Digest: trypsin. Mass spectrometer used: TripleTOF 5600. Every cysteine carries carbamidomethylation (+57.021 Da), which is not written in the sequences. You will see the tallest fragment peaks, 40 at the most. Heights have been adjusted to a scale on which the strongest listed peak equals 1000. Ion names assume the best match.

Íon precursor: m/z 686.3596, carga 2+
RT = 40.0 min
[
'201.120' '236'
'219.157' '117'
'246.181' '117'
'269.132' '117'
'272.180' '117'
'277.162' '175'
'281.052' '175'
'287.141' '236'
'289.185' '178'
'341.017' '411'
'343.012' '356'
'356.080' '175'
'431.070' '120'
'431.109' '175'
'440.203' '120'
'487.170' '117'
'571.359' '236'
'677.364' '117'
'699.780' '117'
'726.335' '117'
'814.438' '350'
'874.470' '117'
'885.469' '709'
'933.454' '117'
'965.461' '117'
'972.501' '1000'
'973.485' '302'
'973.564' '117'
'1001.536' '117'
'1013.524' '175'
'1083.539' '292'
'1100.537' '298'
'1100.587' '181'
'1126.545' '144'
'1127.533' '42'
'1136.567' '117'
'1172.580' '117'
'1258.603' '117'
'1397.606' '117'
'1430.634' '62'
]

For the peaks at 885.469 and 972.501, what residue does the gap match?
The separation is 87.032, consistent with serine (S) at residue mass 87.032.

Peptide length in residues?
The peptide has 14 residues.

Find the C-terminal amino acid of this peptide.
Lysine, symbol K.

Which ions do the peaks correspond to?
246.181	y2
814.438	y8
885.469	y9
972.501	y10
1100.537	y11
1258.603	y13
201.120	b2
1126.545	b12
1083.539	y11-17
726.335	b8-18
677.364	parent-18(2+)

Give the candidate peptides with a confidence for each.
ISAQSAEGGPLDVK (prob. 99%)

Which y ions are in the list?
y2, y8, y9, y10, y11 and y13.

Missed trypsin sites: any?
Zero.